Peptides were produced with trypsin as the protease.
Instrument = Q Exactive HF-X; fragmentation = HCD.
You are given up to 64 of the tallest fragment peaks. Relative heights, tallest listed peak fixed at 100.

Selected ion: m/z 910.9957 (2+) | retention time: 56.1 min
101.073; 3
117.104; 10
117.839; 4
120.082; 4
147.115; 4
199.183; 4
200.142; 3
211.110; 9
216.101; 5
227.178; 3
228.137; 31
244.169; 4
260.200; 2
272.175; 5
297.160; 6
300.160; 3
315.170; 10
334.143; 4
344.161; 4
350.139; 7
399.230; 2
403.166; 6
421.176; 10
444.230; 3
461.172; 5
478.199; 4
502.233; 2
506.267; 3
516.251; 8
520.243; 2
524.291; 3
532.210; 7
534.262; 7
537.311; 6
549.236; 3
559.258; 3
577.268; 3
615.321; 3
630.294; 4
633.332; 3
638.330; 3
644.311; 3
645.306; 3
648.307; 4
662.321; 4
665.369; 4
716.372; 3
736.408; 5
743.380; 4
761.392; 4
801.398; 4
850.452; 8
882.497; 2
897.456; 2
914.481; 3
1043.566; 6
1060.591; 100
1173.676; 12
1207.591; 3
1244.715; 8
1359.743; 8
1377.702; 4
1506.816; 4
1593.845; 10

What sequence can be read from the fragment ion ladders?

The 2+ precursor ion, m/z 910.9957, has neutral mass 1819.977 Da.

y ions: C-terminus first, starting mass water plus a proton (19.018):
y1 147.115: +128.097 = K
y2 260.200: +113.085 = L/I
y4 537.311: +277.111 = a gap that fits N + Y (order open)
y5 665.369: +128.058 = Q
y6 736.408: +71.039 = A
y7 850.452: +114.044 = N
y9 1060.591: +210.139 = a gap that fits L/I + P (order open)
y10 1173.676: +113.085 = L/I
y11 1244.715: +71.039 = A
y12 1359.743: +115.028 = D
y13 1506.816: +147.073 = F
y14 1593.845: +87.029 = S
Final y -> MH+: 227.14 = a gap that fits A + R, or L/I + N, or Q + V (order open)

With a proton (1.007) as the starting point, the b ladder from the N-terminus reads:
b2 228.137: +227.130 = a gap that fits A + R, or L/I + N, or Q + V (order open)
b3 315.170: +87.033 = S
b5 577.268: +262.098 = a gap that fits D + F, or M + M (order open)
b6 648.307: +71.039 = A
b7 761.392: +113.085 = L/I

That gives [gap 227.130]SFDAL[gap 210.139]NAQ[gap 277.111]LK; these steps do not settle the rest. Leu and Ile weigh the same, so both are written L.

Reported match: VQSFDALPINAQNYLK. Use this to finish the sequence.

227.130 Da is VQ, whose residues add up to 227.127.
210.139 Da is PI, whose residues add up to 210.137.
277.111 Da is NY, whose residues add up to 277.106.
Peptide mass: 1819.947 Da (calculated).

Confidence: 99%
Assigned peaks: 101.073 = imm. Q, 120.082 = imm. F, 147.115 = y1, 200.142 = a2, 211.110 = b2-NH3, 216.101 = internal-QS, 228.137 = b2, 260.200 = y2, 297.160 = b3-H2O, 300.160 = internal-DAL, 315.170 = b3, 334.143 = internal-FDA, 350.139 = internal-SFD, 421.176 = internal-SFDA, 444.230 = b4-H2O, 478.199 = internal-QSFD, 524.291 = internal-PINAQ, 537.311 = y4, 559.258 = b5-H2O, 577.268 = b5, 630.294 = b6-H2O, 638.330 = internal-PINAQN, 648.307 = b6, 665.369 = y5, 736.408 = y6, 743.380 = b7-H2O, 761.392 = b7, 850.452 = y7, 1043.566 = y9-NH3, 1060.591 = y9, 1173.676 = y10, 1244.715 = y11, 1359.743 = y12, 1506.816 = y13, 1593.845 = y14